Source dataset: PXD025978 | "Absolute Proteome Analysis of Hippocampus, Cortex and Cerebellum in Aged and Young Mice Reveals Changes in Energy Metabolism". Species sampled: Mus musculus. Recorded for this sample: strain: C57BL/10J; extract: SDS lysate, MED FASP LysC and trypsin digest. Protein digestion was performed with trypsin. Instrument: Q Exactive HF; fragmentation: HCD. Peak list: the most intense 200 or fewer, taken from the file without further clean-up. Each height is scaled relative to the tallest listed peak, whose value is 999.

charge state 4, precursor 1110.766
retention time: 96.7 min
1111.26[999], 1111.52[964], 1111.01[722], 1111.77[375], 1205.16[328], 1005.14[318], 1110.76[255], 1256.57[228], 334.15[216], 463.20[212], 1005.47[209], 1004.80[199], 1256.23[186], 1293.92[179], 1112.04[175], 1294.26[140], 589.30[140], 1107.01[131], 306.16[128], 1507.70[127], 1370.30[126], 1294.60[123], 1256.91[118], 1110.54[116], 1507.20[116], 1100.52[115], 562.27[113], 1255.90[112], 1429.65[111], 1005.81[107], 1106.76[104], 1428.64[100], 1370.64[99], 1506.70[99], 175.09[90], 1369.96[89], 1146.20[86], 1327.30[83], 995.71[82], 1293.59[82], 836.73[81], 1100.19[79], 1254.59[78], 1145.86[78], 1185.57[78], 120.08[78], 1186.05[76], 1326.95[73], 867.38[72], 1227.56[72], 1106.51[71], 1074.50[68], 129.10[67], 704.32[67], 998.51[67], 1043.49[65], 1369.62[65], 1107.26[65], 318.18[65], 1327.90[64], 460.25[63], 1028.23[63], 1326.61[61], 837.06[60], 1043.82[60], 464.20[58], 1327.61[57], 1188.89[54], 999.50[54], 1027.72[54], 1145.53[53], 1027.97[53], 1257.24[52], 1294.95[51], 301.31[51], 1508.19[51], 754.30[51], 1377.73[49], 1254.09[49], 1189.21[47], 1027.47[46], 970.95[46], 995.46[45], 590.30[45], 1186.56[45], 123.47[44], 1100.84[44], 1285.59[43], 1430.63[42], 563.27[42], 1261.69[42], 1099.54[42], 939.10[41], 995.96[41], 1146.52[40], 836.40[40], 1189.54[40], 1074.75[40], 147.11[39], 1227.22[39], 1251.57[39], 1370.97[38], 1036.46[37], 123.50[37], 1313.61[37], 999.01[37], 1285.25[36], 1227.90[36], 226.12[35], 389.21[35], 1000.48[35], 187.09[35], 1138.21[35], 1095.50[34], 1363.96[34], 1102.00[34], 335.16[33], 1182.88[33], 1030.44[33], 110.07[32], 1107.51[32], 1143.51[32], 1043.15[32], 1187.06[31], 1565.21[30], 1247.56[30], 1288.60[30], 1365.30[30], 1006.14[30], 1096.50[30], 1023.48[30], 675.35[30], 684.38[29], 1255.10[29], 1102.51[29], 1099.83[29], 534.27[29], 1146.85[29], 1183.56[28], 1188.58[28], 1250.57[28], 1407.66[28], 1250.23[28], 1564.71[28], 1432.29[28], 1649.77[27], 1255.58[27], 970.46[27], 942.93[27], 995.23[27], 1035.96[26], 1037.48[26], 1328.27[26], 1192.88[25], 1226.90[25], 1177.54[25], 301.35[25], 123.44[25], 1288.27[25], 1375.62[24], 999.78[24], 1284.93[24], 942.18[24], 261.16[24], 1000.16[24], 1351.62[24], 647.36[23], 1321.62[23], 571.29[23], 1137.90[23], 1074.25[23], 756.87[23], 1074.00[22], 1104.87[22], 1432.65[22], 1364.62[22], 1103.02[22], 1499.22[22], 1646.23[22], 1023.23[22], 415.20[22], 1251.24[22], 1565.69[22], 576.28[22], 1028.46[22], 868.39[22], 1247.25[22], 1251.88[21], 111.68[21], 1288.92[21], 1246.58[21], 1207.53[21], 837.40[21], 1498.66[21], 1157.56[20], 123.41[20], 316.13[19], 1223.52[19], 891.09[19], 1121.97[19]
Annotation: 1111.26 is precursor 4+ 13C2; 1111.52 is precursor 4+ 13C3; 1111.01 is precursor 4+ 13C; 1005.14 is y27 3+ 13C; 1110.76 is precursor 4+; 1256.57 is y34 3+ 13C2; 334.15 is b2; 463.20 is b3; 1005.47 is y27 3+ 13C2; 1004.80 is y27 3+; 1256.23 is y34 3+ 13C; 1293.92 is y35 3+ 13C; 1294.26 is y35 3+ 13C2; 589.30 is y6; 1107.01 is precursor-NH3 4+ 13C2; 306.16 is a2; 1507.70 is y27 2+ 13C2; 1294.60 is y35 3+ 13C3; 1256.91 is y34 3+ 13C3; 1507.20 is y27 2+ 13C; 562.27 is b4; 1255.90 is y34 3+; 1429.65 is b12 13C; 1005.81 is y27 3+ 13C3; 1106.76 is precursor-NH3 4+ 13C; 1428.64 is b12; 1506.70 is y27 2+; 1146.20 is y31 3+ 13C2; 1293.59 is y35 3+; 836.73 is y22 3+ 13C; 1254.59 is y22 2+ 13C; 1145.86 is y31 3+ 13C; 1185.57 is y21 2+; 120.08 is immonium F; 1326.95 is y36 3+ 13C; 867.38 is y8; 1106.51 is precursor-NH3 4+; 129.10 is y1-H2O; 704.32 is y7; 998.51 is y17 2+; 1043.49 is y28 3+ 13C; 1369.62 is y37 3+; 1107.26 is precursor-NH3 4+ 13C3; 318.18 is y3; 460.25 is y5; 1028.23 is y37 4+ 13C3; 1326.61 is y36 3+; 837.06 is y22 3+ 13C2; 1043.82 is y28 3+ 13C2; 464.20 is b3 13C; 1027.72 is y37 4+ 13C; 1145.53 is y31 3+; 1027.97 is y37 4+ 13C2; 1508.19 is y27 2+ 13C3; 1254.09 is y22 2+; 1027.47 is y37 4+; 590.30 is y6 13C; 563.27 is b4 13C; 1099.54 is y19 2+; 836.40 is y22 3+; 147.11 is y1; 1036.46 is b18 2+ 13C; 1313.61 is b11; 999.01 is y17 2+ 13C; 389.21 is y4; 335.16 is b2 13C; 1030.44 is y9; 110.07 is immonium H; 1143.51 is b9; 1043.15 is y28 3+; 675.35 is b5; 1255.10 is y22 2+ 13C2; 1099.83 is y30 3+; 534.27 is a4; 1407.66 is y25 2+; 1035.96 is b18 2+; 1226.90 is y33 3+; 261.16 is y2; 647.36 is a5; 756.87 is y13 2+; 415.20 is int WEV; 868.39 is y8 13C; 837.40 is y22 3+ 13C3; 316.13 is int WE; 1121.97 is b20 2+
Candidate: FWEVISDEHGIDPTGSYHGDSDLQLERINVYYN[Deamidated]EAAGNK
Conf.: 98%
Monoisotopic mass: 4439.0255 Da
Bonds covered: 24 of 38
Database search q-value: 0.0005
Source protein: Tubulin beta-2A chain (Tubb2a, Q7TMM9)
Organism: Mus musculus
Measured neutral mass: 4439.035 Da
Order taken from the database: F1-W2, D7-E8, G10-I11, P13-T14, G15-Y17, G19-D20, S21-D22, L23-E26, R27-V30